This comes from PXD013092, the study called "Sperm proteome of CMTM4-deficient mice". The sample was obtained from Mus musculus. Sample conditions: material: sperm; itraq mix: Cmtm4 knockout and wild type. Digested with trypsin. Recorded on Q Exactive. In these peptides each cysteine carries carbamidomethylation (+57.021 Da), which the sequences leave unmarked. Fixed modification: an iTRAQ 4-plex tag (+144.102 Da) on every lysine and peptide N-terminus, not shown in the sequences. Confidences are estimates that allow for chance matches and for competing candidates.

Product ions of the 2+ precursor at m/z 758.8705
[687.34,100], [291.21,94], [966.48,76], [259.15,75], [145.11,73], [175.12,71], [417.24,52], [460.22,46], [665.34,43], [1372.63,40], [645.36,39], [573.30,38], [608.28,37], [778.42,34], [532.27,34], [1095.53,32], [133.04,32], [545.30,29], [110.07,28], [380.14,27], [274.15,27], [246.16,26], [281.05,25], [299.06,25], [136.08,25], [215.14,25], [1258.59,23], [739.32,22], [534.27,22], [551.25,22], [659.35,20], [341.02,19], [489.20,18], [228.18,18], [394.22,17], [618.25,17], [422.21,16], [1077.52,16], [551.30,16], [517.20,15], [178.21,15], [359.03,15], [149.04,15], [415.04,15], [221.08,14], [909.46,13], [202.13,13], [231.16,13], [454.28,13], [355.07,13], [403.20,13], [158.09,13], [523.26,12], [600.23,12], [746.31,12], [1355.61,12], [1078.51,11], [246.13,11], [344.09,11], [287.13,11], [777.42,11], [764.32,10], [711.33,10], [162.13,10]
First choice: NYEGMID[Dehydrated]NYK
Match confidence: 90%
Calculated monoisotopic mass: 1515.7271 Da
Precursor mass error: -0.5 ppm
Explained intensity: 41%
Taxon: Mus musculus
Neutral mass: 1515.726 Da
Interpreted peaks:
[687.34,100] [none], [291.21,94] [y1], [966.48,76] [y7], [259.15,75] [b1], [145.11,73] [whole tag], [175.12,71] [none], [417.24,52] [none], [460.22,46] [none], [665.34,43] [y4], [1372.63,40] [none], [645.36,39] [none], [573.30,38] [none], [608.28,37] [b4], [778.42,34] [y5], [532.27,34] [none], [1095.53,32] [y8], [133.04,32] [none], [545.30,29] [none], [110.07,28] [none], [380.14,27] [none], [274.15,27] [none], [246.16,26] [none], [281.05,25] [none], [299.06,25] [none], [136.08,25] [immonium Y], [215.14,25] [none], [1258.59,23] [y9], [739.32,22] [b5], [534.27,22] [none], [551.25,22] [b3], [659.35,20] [none], [341.02,19] [none], [489.20,18] [none], [228.18,18] [none], [394.22,17] [a2], [618.25,17] [none], [422.21,16] [b2], [1077.52,16] [y8-H2O], [551.30,16] [y3-NH3], [517.20,15] [none], [178.21,15] [none], [359.03,15] [none], [149.04,15] [none], [415.04,15] [none], [221.08,14] [none], [909.46,13] [y6], [202.13,13] [none], [231.16,13] [a1], [454.28,13] [y2], [355.07,13] [none], [403.20,13] [none], [158.09,13] [none], [523.26,12] [a3], [600.23,12] [none], [746.31,12] [none], [1355.61,12] [none], [1078.51,11] [y8-NH3], [246.13,11] [none], [344.09,11] [none], [287.13,11] [none], [777.42,11] [none], [764.32,10] [none], [711.33,10] [a5], [162.13,10] [none]